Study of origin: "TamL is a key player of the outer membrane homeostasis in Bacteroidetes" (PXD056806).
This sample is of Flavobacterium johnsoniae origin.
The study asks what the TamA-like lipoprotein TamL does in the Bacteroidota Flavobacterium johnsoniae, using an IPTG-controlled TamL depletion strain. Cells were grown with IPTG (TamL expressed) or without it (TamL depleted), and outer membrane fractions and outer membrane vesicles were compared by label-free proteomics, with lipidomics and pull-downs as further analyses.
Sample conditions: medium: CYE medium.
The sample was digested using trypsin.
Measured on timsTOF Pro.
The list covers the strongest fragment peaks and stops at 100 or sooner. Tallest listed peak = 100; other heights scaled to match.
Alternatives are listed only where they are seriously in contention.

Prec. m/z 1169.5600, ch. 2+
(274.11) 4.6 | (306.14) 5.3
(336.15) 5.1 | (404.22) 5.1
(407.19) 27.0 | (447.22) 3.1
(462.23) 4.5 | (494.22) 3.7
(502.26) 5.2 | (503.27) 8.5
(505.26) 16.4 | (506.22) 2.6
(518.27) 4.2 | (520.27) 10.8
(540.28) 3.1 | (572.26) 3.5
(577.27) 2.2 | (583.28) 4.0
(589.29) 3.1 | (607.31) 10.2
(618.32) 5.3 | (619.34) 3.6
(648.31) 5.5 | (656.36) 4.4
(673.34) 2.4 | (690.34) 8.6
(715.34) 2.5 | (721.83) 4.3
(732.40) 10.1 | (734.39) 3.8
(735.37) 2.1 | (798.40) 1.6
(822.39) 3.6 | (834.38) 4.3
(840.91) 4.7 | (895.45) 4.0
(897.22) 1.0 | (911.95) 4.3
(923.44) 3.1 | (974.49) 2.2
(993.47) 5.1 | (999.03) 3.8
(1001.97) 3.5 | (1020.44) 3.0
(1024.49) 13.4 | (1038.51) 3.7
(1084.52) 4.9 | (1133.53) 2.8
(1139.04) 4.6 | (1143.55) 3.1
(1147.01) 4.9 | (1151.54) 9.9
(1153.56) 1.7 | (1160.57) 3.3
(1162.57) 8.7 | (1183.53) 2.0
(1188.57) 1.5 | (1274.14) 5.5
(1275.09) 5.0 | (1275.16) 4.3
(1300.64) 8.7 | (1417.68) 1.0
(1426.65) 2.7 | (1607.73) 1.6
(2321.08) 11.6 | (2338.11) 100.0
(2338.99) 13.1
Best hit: TAYAISTNTDIYEYNLETQK
Posterior probability: 0.99
Mods: none; Chemical formula: C103H156N24O38; Calculated monoisotopic mass: 2337.1012 Da; Precursor error: +1.8 ppm; Intensity explained: 58%; Bonds covered: 12 of 19; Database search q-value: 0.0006; Observed mass: 2337.105 Da; Cleavage: one end was not made by the enzyme
Fragment assignments: 336.15: b3 | 407.19: b4 | 502.26: b5-H2O | 505.26: y4 | 520.27: b5 | 589.29: b6-H2O | 607.31: b6 | 690.34: b7-H2O | 732.40: y6 | 822.39: b8 | 895.45: y7 | 923.44: b9 | 993.47: y17-NH3++ | 1001.97: y17++ | 1020.44: b10-H2O | 1024.49: y8 | 1133.53: b11-H2O | 1151.54: b11 | 1160.57: precursor-H2O++ | 1300.64: y10 | 1426.65: b13-NH3 | 2338.11: precursor